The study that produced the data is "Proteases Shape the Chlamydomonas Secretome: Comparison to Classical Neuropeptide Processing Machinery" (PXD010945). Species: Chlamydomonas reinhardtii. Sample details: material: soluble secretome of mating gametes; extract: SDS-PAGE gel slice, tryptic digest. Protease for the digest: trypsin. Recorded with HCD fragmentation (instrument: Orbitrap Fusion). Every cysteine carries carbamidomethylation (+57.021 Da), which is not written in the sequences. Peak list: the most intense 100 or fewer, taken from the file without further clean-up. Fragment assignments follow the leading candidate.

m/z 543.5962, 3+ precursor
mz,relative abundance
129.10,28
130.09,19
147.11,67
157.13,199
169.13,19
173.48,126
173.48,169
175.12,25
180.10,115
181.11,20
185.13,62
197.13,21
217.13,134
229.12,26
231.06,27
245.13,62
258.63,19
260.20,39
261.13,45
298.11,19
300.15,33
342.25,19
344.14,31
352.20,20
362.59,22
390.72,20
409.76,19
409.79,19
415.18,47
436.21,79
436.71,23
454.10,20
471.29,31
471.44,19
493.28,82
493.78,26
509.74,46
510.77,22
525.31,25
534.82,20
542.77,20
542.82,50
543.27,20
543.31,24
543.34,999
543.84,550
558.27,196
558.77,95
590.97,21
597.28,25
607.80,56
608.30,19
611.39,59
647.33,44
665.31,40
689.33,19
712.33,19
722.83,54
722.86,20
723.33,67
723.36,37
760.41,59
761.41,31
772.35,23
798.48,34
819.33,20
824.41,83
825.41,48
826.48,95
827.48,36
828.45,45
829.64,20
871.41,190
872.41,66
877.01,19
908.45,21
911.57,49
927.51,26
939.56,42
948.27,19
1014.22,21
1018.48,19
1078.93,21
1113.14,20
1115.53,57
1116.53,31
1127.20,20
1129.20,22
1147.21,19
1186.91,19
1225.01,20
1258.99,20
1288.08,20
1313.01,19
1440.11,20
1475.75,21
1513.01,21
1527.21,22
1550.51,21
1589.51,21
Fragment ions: a2 = 157.13 | y9++ = 558.27 | y7 = 871.41 | y9++ isotope = 558.77 | y7++ = 436.21 | y12++ isotope = 723.33 | y1 = 147.11 | y7 isotope = 872.41 | b2 = 185.13 | y9 = 1115.53 | y10++ = 607.80 | y12++ = 722.83 | b4 = 415.18 | y8++ = 509.74 | y11++ = 665.31 | b3 = 300.15 | int(LDD) = 344.14 | y9 isotope = 1116.53 | y1-H2O = 129.10 | y7++ isotope = 436.71 | y1-NH3 = 130.09 | y10++ isotope = 608.30 | y8 = 1018.48
Best match: ALDDVPFPTHTQCK
P(correct): 99%
Modifications: only the fixed ones
Share of listed intensity explained: 27%
Bonds covered: 7 of 13
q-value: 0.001
Source protein: Pherophorin domain-containing protein (CHLRE_06g299150v5, A0A2K3DQU3)
Position in protein: 404-417
Species: Chlamydomonas reinhardtii
Residues the ladder does not order: A1-L2, P8-C13